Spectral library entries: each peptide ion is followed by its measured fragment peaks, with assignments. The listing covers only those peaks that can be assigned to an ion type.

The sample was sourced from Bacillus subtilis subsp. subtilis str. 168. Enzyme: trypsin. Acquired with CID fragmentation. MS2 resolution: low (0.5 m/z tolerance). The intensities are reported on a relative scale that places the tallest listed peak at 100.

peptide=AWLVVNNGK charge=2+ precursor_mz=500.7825
ion 159.0: 3.33 (Imm-W)
ion 187.1: 12.82 (y2-NH3)
ion 258.1: 51.71 (b2)
ion 318.3: 2.72 (y3)
ion 371.1: 39.67 (b3)
ion 432.2: 16.13 (y4)
ion 442.3: 9.20 (a4)
ion 470.3: 32.71 (b4)
ion 471.2: 2.98 (b4+i)
ion 491.5: 26.81 (parent-H2O²⁺)
ion 531.3: 57.08 (y5)
ion 569.4: 11.44 (b5)
ion 630.4: 73.83 (y6)
ion 743.5: 100.00 (y7)
Estimated probability: 0.99